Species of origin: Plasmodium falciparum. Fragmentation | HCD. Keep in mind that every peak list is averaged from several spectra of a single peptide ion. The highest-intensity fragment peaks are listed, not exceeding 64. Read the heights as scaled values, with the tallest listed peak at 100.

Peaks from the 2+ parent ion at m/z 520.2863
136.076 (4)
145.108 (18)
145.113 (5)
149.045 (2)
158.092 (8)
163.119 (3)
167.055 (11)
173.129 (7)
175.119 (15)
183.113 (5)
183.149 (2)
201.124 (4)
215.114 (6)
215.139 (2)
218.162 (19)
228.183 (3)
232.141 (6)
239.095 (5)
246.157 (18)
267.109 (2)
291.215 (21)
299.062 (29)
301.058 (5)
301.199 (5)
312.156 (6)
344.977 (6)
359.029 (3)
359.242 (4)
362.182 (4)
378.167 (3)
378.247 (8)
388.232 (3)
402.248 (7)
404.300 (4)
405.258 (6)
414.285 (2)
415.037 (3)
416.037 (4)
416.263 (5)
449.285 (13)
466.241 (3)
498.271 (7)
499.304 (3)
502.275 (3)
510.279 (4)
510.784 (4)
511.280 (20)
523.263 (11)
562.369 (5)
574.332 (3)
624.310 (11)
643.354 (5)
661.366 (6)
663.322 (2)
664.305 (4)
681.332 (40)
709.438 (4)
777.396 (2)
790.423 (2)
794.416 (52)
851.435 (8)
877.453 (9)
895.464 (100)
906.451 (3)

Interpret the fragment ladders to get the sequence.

Neutral precursor mass: 1038.558 Da, from m/z 520.2863 at charge 2+.

The y ions, taken from the C-terminus, build up from water plus a proton (19.018):
y1 175.119: +156.101 = R
y2 232.141: +57.022 = G
y4 466.241: +234.100 = a gap consistent with A + Y, or F + S, or H + P
y5 523.263: +57.022 = G
y6 624.310: +101.047 = T
y7 681.332: +57.022 = G
y8 794.416: +113.084 = L/I
The last y ion falls 245.15 short of MH+, which corresponds to T with the terminal +144.10

The b-ion series, read from the N-terminus, with a start of 1.007 (one proton):
b1 246.157: +245.150 = T with the terminal +144.10
b2 359.242: +113.085 = L/I
b3 416.263: +57.021 = G
b5 574.332: +158.069 = a gap consistent with A + S, or G + T
b6 661.366: +87.034 = S
Last b ion to whole peptide (MH+, less water): 360.19 = an unread stretch

From b 661.366, y 232.141 and the neutral mass: 147.07 = F

Record: peptide [iTRAQ4plex]-TLGTGSFGR, matched; mass 1038.558 Da, calculated. Telling L from I takes more than these masses.

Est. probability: 0.99
Interpreted peaks: intact tag (145.11); y1-NH3 (158.09); y1 (175.12); y2-NH3 (215.11); a1 (218.16); y2 (232.14); b1 (246.16); b2 (359.24); y3-NH3 (362.18); b3 (416.26); y4 (466.24); b4-H2O (499.30); p-H2O^2 (511.28); y5 (523.26); b5 (574.33); y6 (624.31); b6-H2O (643.35); b6 (661.37); y7-H2O (663.32); y7-NH3 (664.31); y7 (681.33); y8-NH3 (777.40); b7-H2O (790.42); y8 (794.42)